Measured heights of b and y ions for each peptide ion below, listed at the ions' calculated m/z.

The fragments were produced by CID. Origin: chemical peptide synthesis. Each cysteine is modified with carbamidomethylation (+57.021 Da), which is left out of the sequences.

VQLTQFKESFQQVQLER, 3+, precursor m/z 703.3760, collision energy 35
209.126   1 "y3 2+"
228.134   13 "b2"
273.156   1 "y4 2+"
304.162   5 "y2"
322.690   1 "y5 2+"
341.218   8 "b3"
386.719   2 "y6 2+"
417.246   11 "y3"
423.248   1 "b7 2+"
442.266   7 "b4"
450.749   4 "y7 2+"
487.769   1 "b8 2+"
524.283   4 "y8 2+"
531.285   2 "b9 2+"
545.304   31 "y4"
567.799   1 "y9 2+"
570.325   5 "b5"
604.819   3 "b10 2+"
632.320   2 "y10 2+"
644.373   24 "y5"
668.848   8 "b11 2+"
696.367   2 "y11 2+"
717.393   5 "b6"
732.878   12 "b12 2+"
769.902   26 "y12 2+"
772.431   22 "y6"
782.412   13 "b13 2+"
833.931   10 "y13 2+"
845.488   2 "b7"
846.441   12 "b14 2+"
884.455   76 "y14 2+"
900.490   12 "y7"
902.983   12 "b15 2+"
940.997   100 "y15 2+"
967.505   10 "b16 2+"
974.531   3 "b8"
1005.026   2 "y16 2+"
1047.558   2 "y8"
1061.563   4 "b9"
1134.590   2 "y9"
1208.631   4 "b10"
1263.633   1 "y10"
1336.690   2 "b11"
1391.728   1 "y11"
1464.748   1 "b12"
1538.796   1 "y12"
1563.817   1 "b13"
1691.875   1 "b14"

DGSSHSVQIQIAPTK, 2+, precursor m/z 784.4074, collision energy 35
248.160   3 "y2"
260.088   1 "b3"
345.213   45 "y3"
347.120   1 "b4"
416.250   33 "y4"
456.215   8 "b9 2+"
484.179   12 "b5"
499.306   1 "y9 2+"
520.244   5 "b10 2+"
529.334   10 "y5"
571.211   14 "b6"
576.786   3 "b11 2+"
611.351   22 "y11 2+"
612.304   10 "b12 2+"
654.867   13 "y12 2+"
657.393   18 "y6"
660.831   1 "b13 2+"
670.279   17 "b7"
698.383   7 "y13 2+"
711.355   2 "b14 2+"
726.894   100 "y14 2+"
770.477   18 "y7"
798.338   13 "b8"
898.536   41 "y8"
911.422   23 "b9"
997.604   33 "y9"
1039.480   19 "b10"
1084.636   65 "y10"
1152.564   36 "b11"
1221.695   6 "y11"
1223.601   68 "b12"
1308.727   1 "y12"
1320.654   1 "b13"
1421.702   3 "b14"

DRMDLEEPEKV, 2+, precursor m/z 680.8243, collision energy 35
246.181   6 "y2"
272.135   1 "b2"
316.147   1 "b5 2+"
365.685   1 "y6 2+"
375.224   1 "y3"
403.176   2 "b3"
422.227   1 "y7 2+"
445.190   1 "b7 2+"
472.277   34 "y4"
479.740   1 "y8 2+"
518.203   17 "b4"
545.260   1 "y9 2+"
601.319   9 "y5"
622.285   7 "b10 2+"
623.311   31 "y10 2+"
631.287   36 "b5"
730.362   3 "y6"
760.329   34 "b6"
843.446   13 "y7"
889.372   100 "b7"
958.473   2 "y8"
986.425   3 "b8"
1089.513   2 "y9"
1115.467   43 "b9"
1243.562   3 "b10"
1245.614   1 "y10"

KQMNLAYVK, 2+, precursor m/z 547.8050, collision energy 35
246.181   8 "y2"
257.161   2 "b2"
297.186   1 "y5 2+"
308.168   1 "b5 2+"
343.686   1 "b6 2+"
354.208   1 "y6 2+"
388.201   2 "b3"
409.245   10 "y3"
419.728   1 "y7 2+"
425.218   2 "b7 2+"
474.752   21 "b8 2+"
480.282   11 "y4"
483.758   8 "y8 2+"
502.244   1 "b4"
593.366   5 "y5"
615.328   3 "b5"
686.365   11 "b6"
707.409   12 "y6"
838.449   55 "y7"
849.429   23 "b7"
948.497   34 "b8"
966.508   100 "y8"